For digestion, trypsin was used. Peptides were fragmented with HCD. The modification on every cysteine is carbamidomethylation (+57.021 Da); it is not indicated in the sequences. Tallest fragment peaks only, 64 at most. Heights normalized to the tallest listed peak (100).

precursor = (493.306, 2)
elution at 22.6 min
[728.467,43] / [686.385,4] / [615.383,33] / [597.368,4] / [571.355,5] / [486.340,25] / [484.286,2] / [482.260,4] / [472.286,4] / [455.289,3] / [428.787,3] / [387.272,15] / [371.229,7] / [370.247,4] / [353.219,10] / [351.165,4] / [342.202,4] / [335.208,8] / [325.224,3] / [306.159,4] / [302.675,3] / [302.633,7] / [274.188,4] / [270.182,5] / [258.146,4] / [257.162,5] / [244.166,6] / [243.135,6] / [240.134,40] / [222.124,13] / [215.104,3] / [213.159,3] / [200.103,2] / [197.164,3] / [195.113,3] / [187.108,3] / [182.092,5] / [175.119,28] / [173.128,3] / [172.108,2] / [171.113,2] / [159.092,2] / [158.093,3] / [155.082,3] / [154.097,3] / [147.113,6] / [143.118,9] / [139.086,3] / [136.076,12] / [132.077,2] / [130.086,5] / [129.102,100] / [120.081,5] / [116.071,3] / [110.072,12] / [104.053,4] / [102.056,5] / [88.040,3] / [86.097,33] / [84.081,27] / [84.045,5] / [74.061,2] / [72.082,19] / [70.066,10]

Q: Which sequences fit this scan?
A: EKLEVLVR
Confidence in the match: 99%

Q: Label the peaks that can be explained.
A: 72.082 is imm(V), 84.045 is imm(E-18), 84.081 is imm(K-17), 86.097 is imm(L/I), 102.056 is a1, 158.093 is y1-17, 175.119 is y1, 213.159 is int. VL, 240.134 is b2-18, 243.135 is int. LE, 257.162 is y2-17, 258.146 is b2, 274.188 is y2, 342.202 is int. LEV, 353.219 is b3-18, 370.247 is y3-17, 371.229 is b3, 387.272 is y3, 428.787 is y7^2, 455.289 is int. LEVL, 482.260 is b4-18, 486.340 is y4, 597.368 is y5-18, 615.383 is y5, 728.467 is y6

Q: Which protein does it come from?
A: Spectrin alpha actinin (EmuJ_000151600, A0A087VZH0), residues 1919 to 1926.

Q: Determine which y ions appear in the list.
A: y1, y2, y3, y4, y5, y6 and y7.

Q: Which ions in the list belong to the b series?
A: b2 and b3.

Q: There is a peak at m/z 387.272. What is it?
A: The peak at m/z 387.272 is assigned to y3, which represents the last 3 residues (LVR), charge 1+.